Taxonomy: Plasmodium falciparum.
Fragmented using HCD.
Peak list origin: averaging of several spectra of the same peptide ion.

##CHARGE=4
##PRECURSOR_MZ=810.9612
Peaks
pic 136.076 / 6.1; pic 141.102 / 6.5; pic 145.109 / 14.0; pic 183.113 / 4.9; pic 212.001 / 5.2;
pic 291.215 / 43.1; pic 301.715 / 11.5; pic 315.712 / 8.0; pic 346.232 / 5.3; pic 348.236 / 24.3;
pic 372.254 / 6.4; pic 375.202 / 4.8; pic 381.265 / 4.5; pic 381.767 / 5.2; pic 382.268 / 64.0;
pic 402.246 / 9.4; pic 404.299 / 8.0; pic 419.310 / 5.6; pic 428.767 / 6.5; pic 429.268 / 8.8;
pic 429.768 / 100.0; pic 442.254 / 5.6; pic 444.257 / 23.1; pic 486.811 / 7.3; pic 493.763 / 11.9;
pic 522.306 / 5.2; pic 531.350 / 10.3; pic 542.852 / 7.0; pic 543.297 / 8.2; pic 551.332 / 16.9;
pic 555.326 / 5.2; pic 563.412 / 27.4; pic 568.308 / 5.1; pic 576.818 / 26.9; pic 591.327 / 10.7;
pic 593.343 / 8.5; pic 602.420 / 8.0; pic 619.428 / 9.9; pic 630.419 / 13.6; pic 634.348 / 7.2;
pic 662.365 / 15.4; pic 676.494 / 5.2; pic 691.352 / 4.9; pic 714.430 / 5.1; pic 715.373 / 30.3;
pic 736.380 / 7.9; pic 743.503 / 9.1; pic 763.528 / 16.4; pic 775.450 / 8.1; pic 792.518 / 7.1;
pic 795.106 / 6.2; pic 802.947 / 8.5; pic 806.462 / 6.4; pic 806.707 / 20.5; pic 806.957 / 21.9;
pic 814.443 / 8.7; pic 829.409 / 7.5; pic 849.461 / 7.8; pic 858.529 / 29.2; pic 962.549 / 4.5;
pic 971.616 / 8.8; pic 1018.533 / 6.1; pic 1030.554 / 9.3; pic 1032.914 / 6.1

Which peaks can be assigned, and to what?
291.22 = y1 +K[iTRAQ4plex], 563.41 = y2 +K[iTRAQ4plex], 676.49 = y3 +I, 763.53 = y4 +S, 382.27 = y4^2, 576.82 = y7^2 +C[Carbamidomethyl]ND, 691.35 = y9^2 +ND, 829.41 = y11^2 +FE, 795.11 = y16^3, 531.35 = b2 +[iTRAQ4plex]-K[iTRAQ4plex]N, 630.42 = b3 +V, 315.71 = b3^2, 743.50 = b4 +L, 372.25 = b4^2, 858.53 = b5 +D, 429.77 = b5^2, 971.62 = b6 +L, 542.85 = b7^2 +L, 792.52 = b10^2 +LNK[iTRAQ4plex], 568.31 = y7-17^2, 602.42 = a3, 806.46 = p-18^4, 806.71 = p-17^4, 145.11 = whole tag, 806.96 = p-17^4 M+1

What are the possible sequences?
[iTRAQ4plex]-K[iTRAQ4plex]NVLDLLLNK[iTRAQ4plex]FENDC[Carbamidomethyl]NDSIK[iTRAQ4plex]K[iTRAQ4plex]
Match probability: 99%
Could also be: none close

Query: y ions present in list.
y1, y2, y3, y4, y7, y9, y11 and y16.

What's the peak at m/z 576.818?
m/z 576.818 is labelled y7^2, which refers to the last 7 residues (CNDSIKK), charge 2+.